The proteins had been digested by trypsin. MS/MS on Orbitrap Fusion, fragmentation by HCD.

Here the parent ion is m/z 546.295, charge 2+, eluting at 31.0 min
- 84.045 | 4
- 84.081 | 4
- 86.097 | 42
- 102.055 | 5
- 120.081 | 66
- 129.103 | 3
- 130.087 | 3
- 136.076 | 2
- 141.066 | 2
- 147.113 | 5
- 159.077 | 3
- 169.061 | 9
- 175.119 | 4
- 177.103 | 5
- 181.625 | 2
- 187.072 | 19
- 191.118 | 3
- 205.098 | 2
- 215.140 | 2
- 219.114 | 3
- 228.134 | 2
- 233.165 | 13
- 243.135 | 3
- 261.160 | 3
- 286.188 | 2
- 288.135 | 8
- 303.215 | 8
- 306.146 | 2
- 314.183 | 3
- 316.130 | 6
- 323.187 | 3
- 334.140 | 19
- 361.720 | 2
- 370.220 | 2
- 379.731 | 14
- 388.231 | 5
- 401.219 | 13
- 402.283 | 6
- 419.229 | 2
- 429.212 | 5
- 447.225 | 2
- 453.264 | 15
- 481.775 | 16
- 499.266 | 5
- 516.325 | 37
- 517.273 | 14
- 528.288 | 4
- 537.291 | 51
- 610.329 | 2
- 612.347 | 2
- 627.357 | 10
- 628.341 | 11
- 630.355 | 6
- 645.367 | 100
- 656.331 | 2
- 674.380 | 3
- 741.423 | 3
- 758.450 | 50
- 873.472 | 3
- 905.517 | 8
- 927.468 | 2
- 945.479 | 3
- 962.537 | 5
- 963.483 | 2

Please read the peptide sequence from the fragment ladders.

The precursor ion at m/z 546.295 carries charge 2+, so its neutral mass is 1090.575 Da.

y ions in order from the C-terminus, measured from water plus a proton (19.018):
y1 147.113: +128.095 = K
y2 303.215: +156.102 = R
y3 402.283: +99.068 = V
y4 516.325: +114.042 = N
y5 645.367: +129.042 = E
y6 758.450: +113.083 = L/I
y7 905.517: +147.067 = F
y8 962.537: +57.020 = G
Subtracting the last y ion from MH+: 129.05 = E

b series from the N-terminal end, starting value H+ (1.007):
b? 187.072: +186.065 = a mass that would fit W, or A + D, or E + G
b? 334.140: +147.068 = F
b? 447.225: +113.085 = L/I
b? 945.479: +498.254 = a gap of unknown composition
Last b -> MH+ - H2O (whole peptide): 128.09 = K

We match the spectrum to EGFIENVRK, calculated mass 1090.577 Da. The steps do not tell L from I, so the letters chosen there are not shown by the ladders.

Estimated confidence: very strong
Peaks accounted for:
84.045 imm(E-H2O)
84.081 imm(K-NH3)
86.097 imm(L/I)
102.055 a1
120.081 imm(F)
129.103 y1-H2O
130.087 y1-NH3
147.113 y1
159.077 a2
169.061 b2-H2O
177.103 internal GF-CO
187.072 b2
205.098 internal GF
215.140 internal IE-CO
233.165 internal FI-CO
243.135 internal IE
261.160 internal FI
286.188 y2-NH3
303.215 y2
306.146 a3
314.183 y5-H2O 2+
316.130 b3-H2O
323.187 y5 2+
334.140 b3
370.220 internal NVR
379.731 y6 2+
402.283 y3
419.229 a4
429.212 b4-H2O
447.225 b4
453.264 y7 2+
481.775 y8 2+
499.266 internal ENVR
516.325 y4
537.291 p-H2O 2+
627.357 y5-H2O
628.341 y5-NH3
645.367 y5
741.423 y6-NH3
758.450 y6
905.517 y7
927.468 b8-H2O
945.479 b8
962.537 y8